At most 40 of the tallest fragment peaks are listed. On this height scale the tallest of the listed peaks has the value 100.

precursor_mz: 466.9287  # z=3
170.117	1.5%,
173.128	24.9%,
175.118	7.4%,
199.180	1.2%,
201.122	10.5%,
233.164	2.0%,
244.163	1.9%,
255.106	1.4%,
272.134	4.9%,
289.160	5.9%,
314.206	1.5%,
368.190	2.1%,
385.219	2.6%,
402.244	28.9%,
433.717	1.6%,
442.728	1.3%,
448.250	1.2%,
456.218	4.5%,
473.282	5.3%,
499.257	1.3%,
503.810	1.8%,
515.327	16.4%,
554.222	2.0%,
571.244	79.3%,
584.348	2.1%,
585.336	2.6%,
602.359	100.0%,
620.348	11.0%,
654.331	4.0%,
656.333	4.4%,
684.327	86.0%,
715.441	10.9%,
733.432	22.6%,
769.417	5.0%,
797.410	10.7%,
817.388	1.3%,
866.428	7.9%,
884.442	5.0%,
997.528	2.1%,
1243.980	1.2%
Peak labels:
y1 175.118
y2 289.160
y3 402.244
y4 515.327
y5 602.359
y6 715.441
b4 456.218
b5 571.244
b6 684.327
b7 797.410
b8 884.442
b8 2+ 442.728
b9 997.528
y2-NH3 272.134
y3-NH3 385.219
y5-H2O 584.348
y5-NH3 585.336
b5-NH3 554.222
b8-H2O 866.428
b8-H2O 2+ 433.717
a6 656.333
a7 769.417
int IS-CO 173.128
int IS 201.122
int LIS 314.206
Call: RPSDDLISLLNR
ID confidence: high
Mods: none
Elemental formula: C59H103N19O20
Intensity explained: 88%
Cleavages seen: 8 of 11
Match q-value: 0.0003

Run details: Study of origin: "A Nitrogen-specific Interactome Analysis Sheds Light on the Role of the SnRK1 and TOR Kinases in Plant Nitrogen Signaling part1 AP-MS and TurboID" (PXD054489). This sample is of Arabidopsis thaliana origin. Sample conditions: strain: PSB-D cell culture; material: cell suspension culture cells. enzyme=trypsin. The spectra were recorded on Q Exactive.